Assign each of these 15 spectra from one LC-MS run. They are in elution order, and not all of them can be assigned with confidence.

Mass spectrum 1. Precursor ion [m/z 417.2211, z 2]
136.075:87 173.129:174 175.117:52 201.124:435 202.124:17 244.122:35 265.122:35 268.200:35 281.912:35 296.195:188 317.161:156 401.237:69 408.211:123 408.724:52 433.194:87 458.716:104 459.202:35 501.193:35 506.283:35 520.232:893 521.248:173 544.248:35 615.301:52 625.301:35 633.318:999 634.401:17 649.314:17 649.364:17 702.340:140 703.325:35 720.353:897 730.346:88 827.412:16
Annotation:
- y1, 175.117
- y4, 520.232
- y5, 633.318
- y5^2, 317.161
- y6, 720.353
- b2, 201.124
- b4, 401.237
- y5-H2O, 615.301
- y6-H2O, 702.340
- y6-NH3, 703.325
- b3-H2O, 296.195
- a2, 173.129
- prec-H2O^2, 408.211
Top candidate: LSISEER (90%)
Mods: none
Chemical formula: C34H60N10O14
Monoisotopic mass: 832.4290 Da

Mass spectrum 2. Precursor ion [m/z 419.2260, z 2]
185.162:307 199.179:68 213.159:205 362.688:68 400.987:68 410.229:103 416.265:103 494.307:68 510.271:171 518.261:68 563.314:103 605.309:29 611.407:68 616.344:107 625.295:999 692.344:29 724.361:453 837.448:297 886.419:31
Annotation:
- y4, 510.271
- y5, 625.295
- y6, 724.361
- y6^2, 362.688
- b2, 213.159
- a2, 185.162
- prec-H2O^2, 410.229
- prec, 837.448
Top candidate: IVDSTFR (70%)

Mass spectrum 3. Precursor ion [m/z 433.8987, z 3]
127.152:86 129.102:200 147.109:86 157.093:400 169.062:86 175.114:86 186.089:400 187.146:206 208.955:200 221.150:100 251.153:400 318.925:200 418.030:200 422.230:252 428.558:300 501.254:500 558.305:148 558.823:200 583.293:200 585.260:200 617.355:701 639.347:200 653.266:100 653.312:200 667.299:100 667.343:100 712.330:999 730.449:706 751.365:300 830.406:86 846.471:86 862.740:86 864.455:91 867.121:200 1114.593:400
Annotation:
- y6, 751.365
- y7, 864.455
- y8^2, 501.254
- y9, 1114.593
- b2, 186.089
- y1-H2O, 129.102
- b2-NH3, 169.062
Top candidate: GQLHLEGDFRK (70%)

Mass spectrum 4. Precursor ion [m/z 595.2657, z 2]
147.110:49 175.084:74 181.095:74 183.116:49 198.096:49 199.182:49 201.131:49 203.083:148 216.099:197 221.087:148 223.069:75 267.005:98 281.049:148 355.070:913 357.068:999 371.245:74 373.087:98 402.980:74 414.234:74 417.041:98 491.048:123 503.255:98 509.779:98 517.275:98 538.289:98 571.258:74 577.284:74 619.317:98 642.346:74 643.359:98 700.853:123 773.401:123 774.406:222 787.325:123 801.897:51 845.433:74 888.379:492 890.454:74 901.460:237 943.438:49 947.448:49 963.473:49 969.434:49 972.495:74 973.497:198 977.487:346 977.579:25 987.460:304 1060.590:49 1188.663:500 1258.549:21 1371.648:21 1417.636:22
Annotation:
- y1, 147.110
- y7, 787.325
- y8, 888.379
- y9, 987.460
- b2, 203.083
- y9-H2O, 969.434
Top candidate: AMVTSYGMSDK (70%)

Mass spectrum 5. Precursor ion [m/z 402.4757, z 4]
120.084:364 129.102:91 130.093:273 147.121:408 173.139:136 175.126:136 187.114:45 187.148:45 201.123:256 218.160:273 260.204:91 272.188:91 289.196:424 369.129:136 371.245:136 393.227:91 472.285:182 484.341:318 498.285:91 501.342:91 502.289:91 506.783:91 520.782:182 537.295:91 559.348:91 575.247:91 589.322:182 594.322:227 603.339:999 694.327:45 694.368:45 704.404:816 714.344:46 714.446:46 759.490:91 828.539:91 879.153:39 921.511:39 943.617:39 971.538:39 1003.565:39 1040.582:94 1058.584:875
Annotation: none made
Top candidate: unidentified

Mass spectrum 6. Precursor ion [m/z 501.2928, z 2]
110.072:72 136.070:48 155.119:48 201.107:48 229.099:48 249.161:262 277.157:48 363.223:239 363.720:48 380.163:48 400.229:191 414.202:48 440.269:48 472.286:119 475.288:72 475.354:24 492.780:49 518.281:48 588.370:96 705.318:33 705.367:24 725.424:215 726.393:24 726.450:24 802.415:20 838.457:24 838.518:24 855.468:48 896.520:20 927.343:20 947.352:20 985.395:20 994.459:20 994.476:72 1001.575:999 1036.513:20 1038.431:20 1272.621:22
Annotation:
- y4, 475.288
- y5, 588.370
- y6, 725.424
- y6^2, 363.223
- y7, 838.518
- b2, 277.157
- b7, 855.468
- b7-NH3, 838.457
- a2, 249.161
- prec-NH3^2, 492.780
- prec, 1001.575
- imm(H), 110.072
Top candidate: YLHLLQSK (85%)
Mods: none
Chemical formula: C47H76N12O12
Monoisotopic mass: 1000.5706 Da

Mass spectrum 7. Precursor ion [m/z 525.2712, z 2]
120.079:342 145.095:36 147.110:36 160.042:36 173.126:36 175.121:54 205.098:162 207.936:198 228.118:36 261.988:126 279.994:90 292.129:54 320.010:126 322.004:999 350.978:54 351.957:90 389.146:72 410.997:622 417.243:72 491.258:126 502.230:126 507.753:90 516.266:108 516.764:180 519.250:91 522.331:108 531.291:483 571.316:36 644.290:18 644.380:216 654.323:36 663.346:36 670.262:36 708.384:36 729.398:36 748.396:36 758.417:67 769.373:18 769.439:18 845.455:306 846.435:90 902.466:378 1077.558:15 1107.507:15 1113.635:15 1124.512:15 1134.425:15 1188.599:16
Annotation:
- y1, 175.121
- y3, 417.243
- y4, 531.291
- y5, 644.380
- y6, 758.417
- y7, 845.455
- y8, 902.466
- b2, 205.098
- b3, 292.129
- b5, 519.250
- b4-NH3, 389.146
- b5-NH3, 502.230
- prec-H2O^2, 516.266
- prec-NH3^2, 516.764
- imm(F), 120.079
Top candidate: FGSNINLER (99%)
Mods: none
Chemical formula: C45H72N14O15
Monoisotopic mass: 1048.5302 Da

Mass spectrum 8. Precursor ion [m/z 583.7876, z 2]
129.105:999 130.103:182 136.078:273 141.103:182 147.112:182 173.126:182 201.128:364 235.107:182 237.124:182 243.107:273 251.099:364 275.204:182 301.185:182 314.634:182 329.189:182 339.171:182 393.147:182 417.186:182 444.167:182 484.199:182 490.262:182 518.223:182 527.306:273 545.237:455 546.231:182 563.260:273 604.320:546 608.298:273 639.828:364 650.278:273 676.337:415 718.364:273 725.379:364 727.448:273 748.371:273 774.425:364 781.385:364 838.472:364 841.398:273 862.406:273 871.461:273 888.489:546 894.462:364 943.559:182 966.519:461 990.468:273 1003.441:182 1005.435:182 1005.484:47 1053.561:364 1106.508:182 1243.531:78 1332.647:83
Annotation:
- y1, 147.112
- y6, 604.320
- y8, 774.425
- y9, 888.489
- b3, 393.147
- b6, 676.337
- y5-H2O^2, 237.124
- y9-NH3, 871.461
- b5-H2O, 545.237
- b10-NH3, 1003.441
- a2, 251.099
- imm(Y), 136.078
Top candidate: DYNGILSGEAK (60%)

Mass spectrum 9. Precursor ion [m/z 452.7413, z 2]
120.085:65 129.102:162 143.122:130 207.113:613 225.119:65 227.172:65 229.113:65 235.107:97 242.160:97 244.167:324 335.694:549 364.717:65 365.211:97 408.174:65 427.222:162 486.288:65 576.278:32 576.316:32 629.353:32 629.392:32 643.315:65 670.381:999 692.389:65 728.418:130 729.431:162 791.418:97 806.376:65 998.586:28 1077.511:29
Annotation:
- y2, 244.167
- y6, 670.381
- y6^2, 335.694
- b2, 235.107
- y1-H2O, 129.102
- b6-H2O, 643.315
- a2, 207.113
- internal PSLE, 427.222
Top candidate: SFPSLEPK (50%)

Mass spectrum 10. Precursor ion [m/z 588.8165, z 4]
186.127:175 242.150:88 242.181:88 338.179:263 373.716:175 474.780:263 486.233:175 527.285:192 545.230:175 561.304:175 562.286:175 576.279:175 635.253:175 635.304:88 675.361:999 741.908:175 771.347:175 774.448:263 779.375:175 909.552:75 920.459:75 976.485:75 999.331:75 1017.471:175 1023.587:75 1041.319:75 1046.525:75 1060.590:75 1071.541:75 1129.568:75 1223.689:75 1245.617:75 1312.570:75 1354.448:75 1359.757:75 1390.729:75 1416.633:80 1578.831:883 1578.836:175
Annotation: none made
Top candidate: no peptide assigned

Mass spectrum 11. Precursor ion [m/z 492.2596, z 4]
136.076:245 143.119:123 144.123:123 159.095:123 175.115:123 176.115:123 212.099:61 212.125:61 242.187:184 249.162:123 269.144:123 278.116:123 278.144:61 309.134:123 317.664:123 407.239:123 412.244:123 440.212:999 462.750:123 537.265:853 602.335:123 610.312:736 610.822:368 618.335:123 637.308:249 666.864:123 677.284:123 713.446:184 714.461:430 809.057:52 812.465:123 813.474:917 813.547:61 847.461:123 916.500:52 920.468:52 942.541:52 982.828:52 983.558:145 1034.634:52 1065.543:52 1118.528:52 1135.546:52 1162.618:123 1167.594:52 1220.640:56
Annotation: none made
Top candidate: unknown

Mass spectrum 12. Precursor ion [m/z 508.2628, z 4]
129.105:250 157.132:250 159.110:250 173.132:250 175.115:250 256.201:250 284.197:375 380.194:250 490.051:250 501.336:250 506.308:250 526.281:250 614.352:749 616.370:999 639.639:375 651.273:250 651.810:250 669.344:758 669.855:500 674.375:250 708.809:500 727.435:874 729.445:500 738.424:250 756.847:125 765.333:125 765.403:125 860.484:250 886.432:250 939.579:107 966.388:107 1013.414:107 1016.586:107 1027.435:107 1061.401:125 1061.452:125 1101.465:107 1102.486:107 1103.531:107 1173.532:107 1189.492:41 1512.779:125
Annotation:
- y4, 501.336
- y5, 616.370
- y6, 729.445
- b9, 1102.486
- b10, 1173.532
- b13-NH3^2, 756.847
Top candidate: LSDWKDGHYAQLDIQLK (90%)
Mods: none
Chemical formula: C92H140N24O28
Monoisotopic mass: 2029.0269 Da

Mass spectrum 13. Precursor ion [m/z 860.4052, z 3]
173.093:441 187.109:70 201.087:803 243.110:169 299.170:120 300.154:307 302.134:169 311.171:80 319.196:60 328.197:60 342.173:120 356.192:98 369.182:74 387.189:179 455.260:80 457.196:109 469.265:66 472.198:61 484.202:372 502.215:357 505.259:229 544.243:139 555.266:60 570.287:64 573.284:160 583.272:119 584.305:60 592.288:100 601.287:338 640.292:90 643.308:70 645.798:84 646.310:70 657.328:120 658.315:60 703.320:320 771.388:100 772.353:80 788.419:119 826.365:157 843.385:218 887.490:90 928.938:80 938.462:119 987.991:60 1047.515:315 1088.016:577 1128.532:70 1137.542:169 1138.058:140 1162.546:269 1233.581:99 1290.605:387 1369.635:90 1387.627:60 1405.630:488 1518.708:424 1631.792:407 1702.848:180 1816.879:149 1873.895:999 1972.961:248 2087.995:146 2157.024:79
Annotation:
- y3, 319.196
- y11, 1233.581
- b6, 601.287
- y12-NH3^2, 658.315
- y15-H2O, 1631.792
- y17-H2O, 1873.895
- b6-H2O, 583.272
- a6, 573.284
Top candidate: LDGDISSEIDTTVM(ox)PFTSTAYTAK (30%)

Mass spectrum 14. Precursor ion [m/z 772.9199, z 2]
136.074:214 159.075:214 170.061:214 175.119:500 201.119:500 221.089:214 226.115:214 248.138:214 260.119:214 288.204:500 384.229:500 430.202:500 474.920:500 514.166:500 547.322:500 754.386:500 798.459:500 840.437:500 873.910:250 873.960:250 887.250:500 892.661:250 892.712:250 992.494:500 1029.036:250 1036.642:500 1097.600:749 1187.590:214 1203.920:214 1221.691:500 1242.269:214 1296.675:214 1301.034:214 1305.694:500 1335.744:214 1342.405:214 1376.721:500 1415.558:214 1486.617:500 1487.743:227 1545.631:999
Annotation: none made
Top candidate: none found

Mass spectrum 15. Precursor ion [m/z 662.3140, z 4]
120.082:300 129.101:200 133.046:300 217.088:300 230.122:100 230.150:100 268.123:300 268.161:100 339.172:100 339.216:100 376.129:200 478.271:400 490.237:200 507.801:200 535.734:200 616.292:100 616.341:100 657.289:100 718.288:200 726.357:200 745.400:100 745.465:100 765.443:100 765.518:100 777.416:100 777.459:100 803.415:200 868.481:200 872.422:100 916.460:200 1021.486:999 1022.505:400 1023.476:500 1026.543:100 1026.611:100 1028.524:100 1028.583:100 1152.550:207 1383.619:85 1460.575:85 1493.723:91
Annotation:
- y4, 478.271
- y8, 1021.486
- y9, 1152.550
- b9, 1023.476
- y1-H2O, 129.101
- internal PTC(cam)IMD, 718.288
Top candidate: KHINEENGTPTC(cam)IMDEWISLMK (60%)

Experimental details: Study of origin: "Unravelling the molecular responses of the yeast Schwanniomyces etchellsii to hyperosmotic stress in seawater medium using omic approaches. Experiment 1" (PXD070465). Cells lysed, protein cleaned on 1D SDS-PAGE gel, trypsin digestion; nanoLC C18, 45 min gradient, TripleTOF 6600plus in SWATH mode, spectral library from gel slices. Experimental condition: organism: Schwanniomyces etchellsii; strain: CECT 11406; material: yeast cells. The proteins had been digested by trypsin. Acquisition was done on TripleTOF 6600+.